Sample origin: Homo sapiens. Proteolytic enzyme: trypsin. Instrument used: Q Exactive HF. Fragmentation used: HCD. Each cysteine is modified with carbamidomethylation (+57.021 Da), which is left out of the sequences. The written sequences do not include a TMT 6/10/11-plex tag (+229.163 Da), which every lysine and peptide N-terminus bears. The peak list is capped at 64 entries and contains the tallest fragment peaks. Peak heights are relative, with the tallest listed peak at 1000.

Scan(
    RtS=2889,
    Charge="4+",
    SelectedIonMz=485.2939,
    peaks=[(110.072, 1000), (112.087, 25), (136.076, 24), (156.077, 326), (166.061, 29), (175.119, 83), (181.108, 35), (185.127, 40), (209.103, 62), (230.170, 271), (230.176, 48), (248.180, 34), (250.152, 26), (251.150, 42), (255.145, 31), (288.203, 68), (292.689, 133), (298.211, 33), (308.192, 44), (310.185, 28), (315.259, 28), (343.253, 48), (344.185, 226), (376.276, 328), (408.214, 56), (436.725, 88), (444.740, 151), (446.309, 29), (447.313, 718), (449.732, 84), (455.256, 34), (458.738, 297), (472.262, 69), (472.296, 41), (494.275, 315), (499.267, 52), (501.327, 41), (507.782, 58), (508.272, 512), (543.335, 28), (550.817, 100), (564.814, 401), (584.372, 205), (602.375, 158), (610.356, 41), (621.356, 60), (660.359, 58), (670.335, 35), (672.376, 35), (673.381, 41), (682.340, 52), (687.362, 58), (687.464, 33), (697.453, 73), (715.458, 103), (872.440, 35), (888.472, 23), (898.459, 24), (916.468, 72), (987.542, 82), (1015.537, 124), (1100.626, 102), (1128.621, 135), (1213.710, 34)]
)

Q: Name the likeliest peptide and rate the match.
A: ERGDQTVLILHAK (prob. 99%)

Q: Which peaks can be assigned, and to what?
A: 110.072 H immonium, 112.087 R-NH3 immonium, 181.108 int(HA-CO), 209.103 int(HA), 230.170 tag ion, 251.150 int(LH), 292.689 y(3)^2, 344.185 b(4)^2, 376.276 y(1), 408.214 b(5)^2, 447.313 y(2), 449.732 b(6)-H2O^2, 458.738 b(6)^2, 499.267 b(7)-H2O^2, 508.272 b(7)^2, 564.814 b(8)^2, 584.372 y(3), 621.356 b(9)^2, 670.335 b(4)-NH3, 687.362 b(4), 697.453 y(4), 888.472 a(6), 898.459 b(6)-H2O, 916.468 b(6), 987.542 a(7), 1015.537 b(7), 1100.626 a(8), 1128.621 b(8)

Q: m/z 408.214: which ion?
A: m/z 408.214 represents b(5)^2, namely the first 5 residues (ERGDQ), charge 2+.

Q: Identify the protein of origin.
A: Recombining binding protein suppressor of hairless (RBPJ, Q06330), residues 42 to 54.

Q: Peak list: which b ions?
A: b4, b5, b6, b7, b8 and b9.

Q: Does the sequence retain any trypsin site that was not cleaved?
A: 1 altogether: after R2.